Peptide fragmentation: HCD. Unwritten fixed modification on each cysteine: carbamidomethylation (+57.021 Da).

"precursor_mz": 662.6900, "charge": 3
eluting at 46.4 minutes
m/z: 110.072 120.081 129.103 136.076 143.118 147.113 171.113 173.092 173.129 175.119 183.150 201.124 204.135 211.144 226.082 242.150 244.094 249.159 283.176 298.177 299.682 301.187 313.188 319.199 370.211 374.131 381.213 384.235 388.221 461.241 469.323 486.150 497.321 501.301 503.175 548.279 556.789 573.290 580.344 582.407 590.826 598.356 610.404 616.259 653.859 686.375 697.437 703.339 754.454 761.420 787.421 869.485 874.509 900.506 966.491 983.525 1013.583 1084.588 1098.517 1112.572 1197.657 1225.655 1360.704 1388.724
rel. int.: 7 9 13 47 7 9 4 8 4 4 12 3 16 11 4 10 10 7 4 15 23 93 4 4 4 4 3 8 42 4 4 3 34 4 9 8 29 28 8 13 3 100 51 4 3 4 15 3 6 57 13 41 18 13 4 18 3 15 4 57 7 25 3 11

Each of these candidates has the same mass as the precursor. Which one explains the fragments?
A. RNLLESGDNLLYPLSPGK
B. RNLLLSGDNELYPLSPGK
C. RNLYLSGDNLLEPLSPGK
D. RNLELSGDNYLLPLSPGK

RNLLLSGDNELYPLSPGK, labeled B. Compare the matched b and y ions: 18 for A, 21 for B, 9 for C and 10 for D.

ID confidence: very likely
Identified fragments: 129.103 = y1-H2O, 136.076 = imm(Y), 147.113 = y1, 173.129 = internal LS-CO, 183.150 = internal PL-CO, 201.124 = internal LS, 204.135 = y2, 211.144 = internal PL, 226.082 = internal NE-H2O, 242.150 = y5-H2O++, 244.094 = internal NE, 283.176 = y3-H2O, 298.177 = internal PLS, 299.682 = y6++, 301.187 = y3, 370.211 = y4-H2O, 374.131 = internal SGDN, 381.213 = y7++, 384.235 = b3, 388.221 = y4, 461.241 = internal YPLS, 469.323 = a4, 497.321 = b4, 501.301 = y5, 548.279 = b10-NH3++, 556.789 = b10++, 580.344 = y6-H2O, 582.407 = a5, 598.356 = y6, 610.404 = b5, 697.437 = b6, 754.454 = b7, 761.420 = y7, 869.485 = b8, 874.509 = y8, 983.525 = b9, 1112.572 = b10, 1197.657 = a11, 1225.655 = b11, 1388.724 = b12